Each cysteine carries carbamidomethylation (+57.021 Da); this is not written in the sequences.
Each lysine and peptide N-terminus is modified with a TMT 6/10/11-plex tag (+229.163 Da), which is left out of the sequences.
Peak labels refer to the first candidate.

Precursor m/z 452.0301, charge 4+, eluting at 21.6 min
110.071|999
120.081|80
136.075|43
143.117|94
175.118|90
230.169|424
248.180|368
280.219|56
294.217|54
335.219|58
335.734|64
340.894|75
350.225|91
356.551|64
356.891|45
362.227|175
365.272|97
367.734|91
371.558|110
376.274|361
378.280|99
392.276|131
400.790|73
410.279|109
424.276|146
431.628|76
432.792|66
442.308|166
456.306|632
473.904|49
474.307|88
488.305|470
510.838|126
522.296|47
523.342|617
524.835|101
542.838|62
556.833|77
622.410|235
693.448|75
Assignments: 110.071 is Imm-H, 523.342 is y_2+, 488.305 is b_4++, 230.169 is whole tag, 376.274 is y_1+, 622.410 is y_3+, 424.276 is b_3++, 371.558 is b_5+++, 367.734 is b_2++, 120.081 is Imm-F, 556.833 is b_5++, 693.448 is y_4+, 294.217 is b_1++
Candidates: {"KM[Oxidation]IQHAVFK": "99%"}
PTMs: oxidation on M2 | Molecular formula: C75[13C]12H144N17[15N]3O18S | Theoretical neutral mass: 1804.1002 Da | Error: -4.9 ppm | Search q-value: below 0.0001 | Order taken from the database: none

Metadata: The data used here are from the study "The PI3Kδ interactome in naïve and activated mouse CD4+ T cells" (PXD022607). Sample species: Mus musculus. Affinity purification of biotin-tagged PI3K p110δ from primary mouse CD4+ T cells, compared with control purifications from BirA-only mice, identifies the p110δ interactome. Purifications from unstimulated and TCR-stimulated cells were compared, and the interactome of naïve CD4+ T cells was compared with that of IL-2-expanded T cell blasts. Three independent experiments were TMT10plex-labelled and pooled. Sample conditions: material: CD4+ T cell blasts; extract: streptavidin affinity purification; mixed: p110δ-AviTag vs control pull-down, unstimulated vs TCR-stimulated. Proteolytic enzyme: trypsin. Instrument: Q Exactive Plus (fragmentation by HCD).